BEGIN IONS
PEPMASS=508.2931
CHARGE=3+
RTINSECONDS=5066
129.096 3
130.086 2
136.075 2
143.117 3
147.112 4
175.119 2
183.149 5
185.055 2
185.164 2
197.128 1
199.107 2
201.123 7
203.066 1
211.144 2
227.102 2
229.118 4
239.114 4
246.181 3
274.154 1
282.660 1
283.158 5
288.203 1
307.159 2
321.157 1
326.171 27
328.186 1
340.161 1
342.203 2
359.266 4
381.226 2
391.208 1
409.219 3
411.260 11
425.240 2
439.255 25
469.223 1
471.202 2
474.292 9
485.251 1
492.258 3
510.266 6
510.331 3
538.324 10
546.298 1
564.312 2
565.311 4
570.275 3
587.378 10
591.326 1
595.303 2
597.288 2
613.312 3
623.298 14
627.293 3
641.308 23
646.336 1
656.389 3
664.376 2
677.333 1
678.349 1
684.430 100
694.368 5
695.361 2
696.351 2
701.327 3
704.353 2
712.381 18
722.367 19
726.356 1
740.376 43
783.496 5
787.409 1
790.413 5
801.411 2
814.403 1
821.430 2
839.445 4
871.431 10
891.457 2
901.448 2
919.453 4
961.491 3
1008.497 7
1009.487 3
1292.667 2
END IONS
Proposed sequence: GLTHTMVVPLDLVK (confidence 90%) / GITHTMVVPLDLVK (confidence 10%)
Leucine and isoleucine cannot be told apart here.
Precursor mass error: -0.9 ppm | Backbone bonds with an ion: 10 of 13 | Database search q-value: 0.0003 | Peptide ends: one end was not made by the enzyme
Interpreted peaks (first sequence): y6+ 684.43 | b7+ 740.38 | internal-PLD 326.17 | internal-PLDL 439.26 | b6+ 641.31 | b7-H2O+ 722.37 | a7+ 712.38 | b6-H2O+ 623.30 | internal-PLDLV 538.32 | y5+ 587.38 | y4+ 474.29 | internal-LD-CO 201.12 | b5+ 510.27 | y7+ 783.50 | internal-PL-CO 183.15 | y1+ 147.11 | internal-TH 239.11 | y3+ 359.27 | b8+ 839.45 | internal-LD 229.12 | b5-H2O+ 492.26 | b4+ 409.22 | a6+ 613.31 | a2+ 143.12 | y2+ 246.18 | internal-PL 211.14 | internal-LDL 342.20 | y1-NH3+ 130.09 | b8-H2O+ 821.43 | a4+ 381.23 | internal-VPLD 425.24 | internal-THTM 471.20 | internal-HTMV 469.22 | internal-THT 340.16 | internal-VP 197.13 | internal-DLV 328.19 | b4-H2O+ 391.21 | b6++ 321.16

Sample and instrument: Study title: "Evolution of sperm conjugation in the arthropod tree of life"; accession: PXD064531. Recorded for this sample: organism: Cuerna striata; material: spermatostyles (pooled from several males); extract: SDS-PAGE gel slice, in-gel tryptic digest; fraction: gel slice 4. The proteins were cleaved with trypsin. The instrument used was Orbitrap Fusion Lumos.